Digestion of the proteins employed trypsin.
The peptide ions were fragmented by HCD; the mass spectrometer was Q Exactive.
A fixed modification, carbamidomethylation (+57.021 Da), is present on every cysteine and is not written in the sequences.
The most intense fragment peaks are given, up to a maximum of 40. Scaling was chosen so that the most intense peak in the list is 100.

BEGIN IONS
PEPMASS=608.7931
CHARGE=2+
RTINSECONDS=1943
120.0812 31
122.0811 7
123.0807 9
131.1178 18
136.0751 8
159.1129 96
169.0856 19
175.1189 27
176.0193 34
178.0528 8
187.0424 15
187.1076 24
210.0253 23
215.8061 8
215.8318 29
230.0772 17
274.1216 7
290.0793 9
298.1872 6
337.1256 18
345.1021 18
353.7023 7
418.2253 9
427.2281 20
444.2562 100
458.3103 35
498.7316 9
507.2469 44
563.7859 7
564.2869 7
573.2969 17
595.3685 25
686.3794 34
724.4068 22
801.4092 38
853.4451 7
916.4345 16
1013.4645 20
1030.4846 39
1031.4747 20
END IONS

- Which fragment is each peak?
  175.1189 -> y1, 444.2562 -> y4, 573.2969 -> y5, 686.3794 -> y6, 801.4092 -> y7, 916.4345 -> y8, 1030.4846 -> y9, 187.1076 -> b2, 427.2281 -> y4-NH3, 159.1129 -> a2, 230.0772 -> int. ND, 345.1021 -> int. NDD

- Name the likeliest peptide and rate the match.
  SVNDDLEPATR [near certain, 99%]

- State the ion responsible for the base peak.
  At m/z 444.2562: y4, corresponding to the last 4 residues (PATR), charge 1+.